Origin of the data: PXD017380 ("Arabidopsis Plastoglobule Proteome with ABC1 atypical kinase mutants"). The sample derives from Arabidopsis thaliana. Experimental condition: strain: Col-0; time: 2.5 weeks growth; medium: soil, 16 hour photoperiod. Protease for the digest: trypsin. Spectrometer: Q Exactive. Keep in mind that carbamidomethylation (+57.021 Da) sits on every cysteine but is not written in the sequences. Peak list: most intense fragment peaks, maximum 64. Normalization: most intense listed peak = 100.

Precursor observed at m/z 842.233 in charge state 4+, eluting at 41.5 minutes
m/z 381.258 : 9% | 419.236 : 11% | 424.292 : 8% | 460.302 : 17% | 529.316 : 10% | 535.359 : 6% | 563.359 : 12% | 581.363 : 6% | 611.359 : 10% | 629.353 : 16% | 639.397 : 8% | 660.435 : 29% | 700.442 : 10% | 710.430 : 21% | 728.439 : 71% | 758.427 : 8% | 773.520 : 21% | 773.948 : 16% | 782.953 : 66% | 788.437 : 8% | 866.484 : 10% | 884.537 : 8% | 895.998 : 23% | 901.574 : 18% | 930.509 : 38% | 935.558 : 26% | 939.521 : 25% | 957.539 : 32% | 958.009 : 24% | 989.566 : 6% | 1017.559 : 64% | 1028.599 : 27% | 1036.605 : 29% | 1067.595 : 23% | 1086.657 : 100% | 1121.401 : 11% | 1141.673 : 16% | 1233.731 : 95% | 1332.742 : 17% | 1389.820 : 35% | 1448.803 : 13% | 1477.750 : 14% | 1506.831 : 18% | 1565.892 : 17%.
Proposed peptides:
* EGTLKPPVIKSSVDLPESVGVFGQQISLSLLK 90%
Formula: C153H257N37O47; Calculated monoisotopic mass: 3364.8858 Da; Explained intensity: 54%; Residues the ladder does not order: E1-I9, K10-L15, P16-E17, G23-Q24, S27-K32
What each peak is:
660.435,y6
773.520,y7
901.574,y8
1086.657,y10
1233.731,y11
1389.820,y13
935.558,b9
782.953,b15 2+
895.998,b17 2+
939.521,b18 2+
1017.559,b20 2+
884.537,y8-NH3
773.948,b15-H2O 2+
930.509,b18-H2O 2+
535.359,internal PPVIK